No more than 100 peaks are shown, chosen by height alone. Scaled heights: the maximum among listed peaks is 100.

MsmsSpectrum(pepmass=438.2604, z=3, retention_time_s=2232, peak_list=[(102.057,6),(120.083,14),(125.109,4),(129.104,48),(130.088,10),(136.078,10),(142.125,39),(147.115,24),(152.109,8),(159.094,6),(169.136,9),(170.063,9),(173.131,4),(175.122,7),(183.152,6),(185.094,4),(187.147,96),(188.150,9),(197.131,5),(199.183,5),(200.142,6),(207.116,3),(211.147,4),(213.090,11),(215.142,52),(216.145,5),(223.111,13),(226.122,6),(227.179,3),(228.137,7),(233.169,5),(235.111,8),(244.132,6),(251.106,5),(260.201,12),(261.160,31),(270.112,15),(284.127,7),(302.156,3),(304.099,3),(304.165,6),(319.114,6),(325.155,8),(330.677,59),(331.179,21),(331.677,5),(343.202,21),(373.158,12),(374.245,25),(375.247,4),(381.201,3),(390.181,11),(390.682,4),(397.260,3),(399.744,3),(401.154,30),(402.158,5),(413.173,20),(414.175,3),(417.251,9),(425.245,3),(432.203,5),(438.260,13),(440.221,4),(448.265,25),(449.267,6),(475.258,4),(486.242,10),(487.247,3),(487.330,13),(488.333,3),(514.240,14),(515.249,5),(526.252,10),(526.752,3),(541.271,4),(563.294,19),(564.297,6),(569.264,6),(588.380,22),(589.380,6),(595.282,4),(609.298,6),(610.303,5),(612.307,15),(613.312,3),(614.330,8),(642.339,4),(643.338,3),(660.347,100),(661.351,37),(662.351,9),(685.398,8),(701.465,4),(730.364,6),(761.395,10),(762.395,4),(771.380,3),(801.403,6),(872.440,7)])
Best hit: AKPDAEITIINK
Confidence in the match: 99%
Mods: none; Molecular formula: C58H101N15O19; Mass error: +14.9 ppm; Residues whose order the peaks leave open: A1-K2, P3-E6
Explained peaks: 147.115 y1 +K, 261.160 y2 +N, 374.245 y3 +I, 487.330 y4 +I, 588.380 y5 +T, 701.465 y6 +I, 200.142 b2 +AK, 612.307 b6, 129.104 y1-H2O, 130.088 y1-NH3, 244.132 y2-NH3, 595.282 b6-NH3, 438.260 parent³⁺, 102.057 Imm-E, 375.247 y3 13C, 488.333 y4 13C, 589.380 y5 13C, 613.312 b6 13C

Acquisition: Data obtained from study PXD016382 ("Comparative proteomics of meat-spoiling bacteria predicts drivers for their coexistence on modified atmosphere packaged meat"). The sample: material: bacterial cells; medium: meat simulation medium; time: exponential growth phase. Digestion was done with trypsin. Note that the data were acquired on Q Exactive HF-X with HCD fragmentation.